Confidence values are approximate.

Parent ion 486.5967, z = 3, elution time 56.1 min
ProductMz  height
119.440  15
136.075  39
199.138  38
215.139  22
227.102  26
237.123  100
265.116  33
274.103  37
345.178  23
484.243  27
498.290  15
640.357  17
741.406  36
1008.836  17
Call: TYLLPETAASHVR
P(correct): 0.90
Alternative assignments: none
Modifications: none; Formula: C65H104N18O20; Error: +0.6 ppm; Share of listed intensity explained: 62%; Backbone bonds with an ion: 4 of 12; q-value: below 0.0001; Precursor neutral mass: 1456.768 Da
Identified fragments: 136.08 [imm. Y] | 227.10 [int PE] | 237.12 [a2] | 265.12 [b2] | 484.24 [y9²⁺] | 640.36 [y6] | 741.41 [y7]

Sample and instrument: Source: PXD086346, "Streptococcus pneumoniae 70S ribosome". Taxon: Streptococcus pneumoniae TIGR4. Recorded for this sample: strain: TIGR4; material: purified 70S ribosome; genotype: wild type; extract: in-gel trypsin digest, three gel slices. Digestion enzyme: trypsin. The mass spectrometer was Q Exactive HF.